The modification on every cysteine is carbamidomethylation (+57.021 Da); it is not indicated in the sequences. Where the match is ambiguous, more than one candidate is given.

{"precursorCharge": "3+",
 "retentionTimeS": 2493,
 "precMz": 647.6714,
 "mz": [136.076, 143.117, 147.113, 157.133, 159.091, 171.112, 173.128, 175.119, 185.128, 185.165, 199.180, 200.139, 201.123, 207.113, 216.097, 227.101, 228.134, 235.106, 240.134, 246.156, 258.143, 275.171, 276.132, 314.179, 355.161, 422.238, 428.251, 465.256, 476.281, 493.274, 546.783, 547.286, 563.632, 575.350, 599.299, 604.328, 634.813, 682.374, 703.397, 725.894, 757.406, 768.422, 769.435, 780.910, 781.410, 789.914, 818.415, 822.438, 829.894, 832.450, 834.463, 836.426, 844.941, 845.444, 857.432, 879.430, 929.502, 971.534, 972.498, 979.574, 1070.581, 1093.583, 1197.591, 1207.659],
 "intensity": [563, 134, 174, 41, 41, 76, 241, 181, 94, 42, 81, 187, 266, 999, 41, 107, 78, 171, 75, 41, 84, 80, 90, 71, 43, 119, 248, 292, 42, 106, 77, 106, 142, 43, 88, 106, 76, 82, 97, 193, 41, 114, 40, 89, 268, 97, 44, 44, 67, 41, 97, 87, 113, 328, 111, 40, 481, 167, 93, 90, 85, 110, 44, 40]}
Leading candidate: SFQQSGVHVHDLLAFQK (confidence 99%)
Chemical formula: C88H133N25O25; Calculated monoisotopic mass: 1939.9904 Da; Neutral mass: 1939.992 Da
Ion assignments:
ion	m/z
y1	147.113
a2	207.113
b2	235.106
y2-NH3	258.143
y2	275.171
y3	422.238
y4	493.274
y10++	604.328
y12++	682.374
y13++	725.894
y14-H2O++	780.910
y14-NH3++	781.410
y14++	789.914
y7	834.463
y15-H2O++	844.941
y15-NH3++	845.444
y8	971.534
y9	1070.581
y10	1207.659

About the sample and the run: Proteins were subjected to digestion with trypsin. Instrument of acquisition: Q Exactive HF.